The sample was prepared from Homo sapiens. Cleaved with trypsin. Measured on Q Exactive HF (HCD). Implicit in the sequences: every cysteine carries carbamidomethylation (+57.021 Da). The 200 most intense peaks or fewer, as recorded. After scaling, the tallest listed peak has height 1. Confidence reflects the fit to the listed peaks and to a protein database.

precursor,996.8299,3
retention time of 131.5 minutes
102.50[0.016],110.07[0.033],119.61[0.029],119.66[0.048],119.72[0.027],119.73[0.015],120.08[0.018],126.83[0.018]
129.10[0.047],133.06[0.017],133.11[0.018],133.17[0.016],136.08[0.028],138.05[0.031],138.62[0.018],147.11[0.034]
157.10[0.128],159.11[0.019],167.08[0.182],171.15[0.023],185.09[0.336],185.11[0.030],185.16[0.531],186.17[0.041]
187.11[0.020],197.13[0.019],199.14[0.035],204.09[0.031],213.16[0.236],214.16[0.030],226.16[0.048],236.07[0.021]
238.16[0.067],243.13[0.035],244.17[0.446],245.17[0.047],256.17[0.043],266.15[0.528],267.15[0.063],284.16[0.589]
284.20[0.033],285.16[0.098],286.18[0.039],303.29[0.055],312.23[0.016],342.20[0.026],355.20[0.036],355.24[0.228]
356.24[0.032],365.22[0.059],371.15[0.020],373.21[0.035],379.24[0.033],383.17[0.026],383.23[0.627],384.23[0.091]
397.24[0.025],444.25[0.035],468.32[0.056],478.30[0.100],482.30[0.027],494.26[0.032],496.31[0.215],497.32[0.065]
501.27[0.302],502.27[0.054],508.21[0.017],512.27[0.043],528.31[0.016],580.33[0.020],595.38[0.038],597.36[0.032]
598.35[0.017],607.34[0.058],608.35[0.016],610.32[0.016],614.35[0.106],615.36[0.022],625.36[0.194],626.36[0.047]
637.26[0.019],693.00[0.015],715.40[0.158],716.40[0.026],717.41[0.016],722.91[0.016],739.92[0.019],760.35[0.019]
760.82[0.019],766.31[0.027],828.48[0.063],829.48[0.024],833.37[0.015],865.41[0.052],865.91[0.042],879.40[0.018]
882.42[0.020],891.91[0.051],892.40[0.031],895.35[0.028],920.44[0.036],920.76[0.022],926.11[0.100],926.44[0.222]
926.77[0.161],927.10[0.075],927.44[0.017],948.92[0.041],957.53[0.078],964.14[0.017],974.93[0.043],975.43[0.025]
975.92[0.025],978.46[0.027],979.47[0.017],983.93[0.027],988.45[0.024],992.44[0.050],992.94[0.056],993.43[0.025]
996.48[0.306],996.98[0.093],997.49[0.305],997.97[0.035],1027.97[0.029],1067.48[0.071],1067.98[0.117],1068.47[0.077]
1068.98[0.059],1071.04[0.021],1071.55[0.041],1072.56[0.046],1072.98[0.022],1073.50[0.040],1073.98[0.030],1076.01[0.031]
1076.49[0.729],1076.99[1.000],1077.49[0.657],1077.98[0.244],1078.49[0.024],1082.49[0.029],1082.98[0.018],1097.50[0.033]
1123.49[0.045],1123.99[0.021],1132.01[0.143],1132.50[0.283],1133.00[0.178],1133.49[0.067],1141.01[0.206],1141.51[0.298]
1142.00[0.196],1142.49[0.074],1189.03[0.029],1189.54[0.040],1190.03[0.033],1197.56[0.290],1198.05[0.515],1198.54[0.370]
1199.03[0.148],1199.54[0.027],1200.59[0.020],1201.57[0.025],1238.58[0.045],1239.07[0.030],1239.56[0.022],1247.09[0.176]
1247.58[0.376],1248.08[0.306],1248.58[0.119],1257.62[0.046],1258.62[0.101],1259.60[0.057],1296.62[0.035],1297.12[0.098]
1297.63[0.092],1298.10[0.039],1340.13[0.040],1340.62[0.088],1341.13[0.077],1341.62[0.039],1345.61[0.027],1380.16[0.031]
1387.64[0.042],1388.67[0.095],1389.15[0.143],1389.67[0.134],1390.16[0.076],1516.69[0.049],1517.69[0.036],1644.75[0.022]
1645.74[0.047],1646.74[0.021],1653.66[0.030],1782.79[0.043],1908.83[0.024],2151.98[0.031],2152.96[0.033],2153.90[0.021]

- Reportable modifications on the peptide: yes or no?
  Yes, modified as follows: deamidation on N19.

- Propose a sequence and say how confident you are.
    VIPSVVIEPASNHEEEGEN(deam)EITIGAEPK	firm

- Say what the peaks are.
  110.07 (imm(H)); 129.10 (y1-H2O); 147.11 (y1); 157.10 (PS-CO internal); 167.08 (PS-H2O internal); 171.15 (VV-CO internal); 185.09 (PS internal); 185.16 (a2); 186.17 (a2 iso1); 187.11 (y3^2+); 199.14 (VV internal); 213.16 (b2); 214.16 (b2 iso1); 226.16 (y2-H2O); 243.13 (IE internal); 244.17 (y2); 245.17 (y2 iso1); 266.15 (PSV-H2O internal); 267.15 (PSV-H2O internal iso1); 284.16 (PSV internal); 285.16 (PSV internal iso1); 286.18 (SVV internal); 312.23 (VVI internal); 342.20 (VIE internal); 355.20 (y3-H2O); 373.21 (y3); 379.24 (b4-H2O); 383.23 (PSVV internal); 384.23 (PSVV internal iso1); 397.24 (b4); 444.25 (y4); 468.32 (a5); 478.30 (b5-H2O); 496.31 (b5); 497.32 (b5 iso1); 501.27 (y5); 502.27 (y5 iso1); 595.38 (b6); 614.35 (y6); 615.36 (y6 iso1); 625.36 (PSVVIE internal); 626.36 (PSVVIE internal iso1); 715.40 (y7); 716.40 (y7 iso1); 717.41 (y7 iso2); 828.48 (y8); 829.48 (y8 iso1); 891.91 (y16^2+); 926.11 (y26^3+); 926.44 (y26^3+ iso1); 948.92 (y17^2+); 957.53 (y9); 983.93 (y18-NH3^2+); 992.44 (y18^2+); 992.94 (y18^2+ iso1); 1027.97 (y19^2+); 1067.48 (y20-H2O^2+); 1067.98 (y20-NH3^2+); 1068.47 (y20-NH3^2+ iso1); 1068.98 (y20-NH3^2+ iso2); 1072.56 (y10); 1076.49 (y20^2+); 1076.99 (y20^2+ iso1); 1077.49 (y20^2+ iso2); 1077.98 (y20^2+ iso3); 1132.01 (y21-H2O^2+); 1132.50 (y21-NH3^2+); 1133.00 (y21-NH3^2+ iso1); 1133.49 (y21-NH3^2+ iso2); 1141.01 (y21^2+); 1141.51 (y21^2+ iso1); 1142.00 (y21^2+ iso2); 1142.49 (y21^2+ iso3); 1189.03 (y22-NH3^2+); 1189.54 (y22-NH3^2+ iso1); 1190.03 (y22-NH3^2+ iso2); 1197.56 (y22^2+); 1201.57 (y11); 1238.58 (y23-NH3^2+); 1239.07 (y23-NH3^2+ iso1); 1247.09 (y23^2+); 1247.58 (y23^2+ iso1); 1248.08 (y23^2+ iso2); 1248.58 (y23^2+ iso3); 1258.62 (y12); 1296.62 (y24^2+); 1297.12 (y24^2+ iso1); 1297.63 (y24^2+ iso2); 1340.13 (y25^2+); 1380.16 (y26-NH3^2+); 1387.64 (y13); 1388.67 (y26^2+); 1516.69 (y14); 1517.69 (y14 iso1); 1645.74 (y15); 1646.74 (y15 iso1); 1782.79 (y16); 2151.98 (y20)